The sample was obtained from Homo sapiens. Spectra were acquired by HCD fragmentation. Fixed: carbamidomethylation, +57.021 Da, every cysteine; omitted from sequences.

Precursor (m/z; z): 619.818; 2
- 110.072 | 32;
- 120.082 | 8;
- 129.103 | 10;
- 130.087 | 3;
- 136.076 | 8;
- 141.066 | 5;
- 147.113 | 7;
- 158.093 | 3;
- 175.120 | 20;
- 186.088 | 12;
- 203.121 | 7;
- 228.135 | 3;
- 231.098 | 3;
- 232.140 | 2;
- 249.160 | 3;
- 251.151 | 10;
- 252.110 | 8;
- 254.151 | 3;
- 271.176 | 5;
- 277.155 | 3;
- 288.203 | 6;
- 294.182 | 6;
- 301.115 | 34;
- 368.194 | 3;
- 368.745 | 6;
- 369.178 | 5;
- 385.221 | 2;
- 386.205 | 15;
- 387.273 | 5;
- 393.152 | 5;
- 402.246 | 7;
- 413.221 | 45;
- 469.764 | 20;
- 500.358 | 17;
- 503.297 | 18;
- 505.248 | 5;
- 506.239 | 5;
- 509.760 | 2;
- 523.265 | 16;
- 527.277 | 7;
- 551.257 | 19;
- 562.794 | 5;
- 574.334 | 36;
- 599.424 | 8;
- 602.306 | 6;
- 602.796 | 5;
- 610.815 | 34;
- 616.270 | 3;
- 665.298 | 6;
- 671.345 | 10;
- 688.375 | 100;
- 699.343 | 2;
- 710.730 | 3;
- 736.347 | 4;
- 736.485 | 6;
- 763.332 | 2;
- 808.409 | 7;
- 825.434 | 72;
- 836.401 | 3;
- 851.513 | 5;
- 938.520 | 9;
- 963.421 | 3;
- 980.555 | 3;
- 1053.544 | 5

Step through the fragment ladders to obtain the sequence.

The neutral mass calculated from the precursor m/z 619.818 and charge 2+ is 1237.621 Da.

y ions in order from the C-terminus, measured from water plus a proton (19.018):
y1 175.120: +156.102 = R
y2 288.203: +113.083 = L/I
y3 402.246: +114.043 = N
y4 503.297: +101.051 = T
y5 574.334: +71.037 = A
y6 688.375: +114.041 = N
y7 825.434: +137.059 = H
y8 938.520: +113.086 = L/I
y9 1053.544: +115.024 = D
Mass difference, last y ion to MH+: 185.08 = a gap that could be A + N, or G + Q

Take a proton (1.007) as the start and read the b series from the N-terminus:
b ion 186.088: +185.081 = a gap that could be A + N, or G + Q
b ion 301.115: +115.027 = D
b ion 551.257: +250.142 = a gap that could be H + L/I
b ion 665.298: +114.041 = N
b ion 736.347: +71.049 = A

So far the sequence reads [gap 185.081]DLHNATNLR, with masses in place of the unread parts. Read L as L or I.

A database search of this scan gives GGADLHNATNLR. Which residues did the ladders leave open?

The gap of 185.081 is GGA, calculated 185.080.
Whole peptide: calculated 1237.616 Da, measured 1237.621.

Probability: 0.99
Ion assignments:
| m/z | ion |
|---|---|
| 175.120 | y1 |
| 288.203 | y2 |
| 402.246 | y3 |
| 503.297 | y4 |
| 574.334 | y5 |
| 688.375 | y6 |
| 825.434 | y7 |
| 413.221 | y7^2+ |
| 938.520 | y8 |
| 469.764 | y8^2+ |
| 1053.544 | y9 |
| 527.277 | y9^2+ |
| 562.794 | y10^2+ |
| 186.088 | b3 |
| 301.115 | b4 |
| 551.257 | b6 |
| 665.298 | b7 |
| 736.347 | b8 |
| 271.176 | y2-17 |
| 385.221 | y3-17 |
| 671.345 | y6-17 |
| 808.409 | y7-17 |
| 158.093 | a3 |
| 523.265 | a6 |
| 610.815 | precursor-18^2+ |
| 228.135 | int. NL |
| 251.151 | int. LH |
| 252.110 | int. HN |
| 110.072 | immonium H |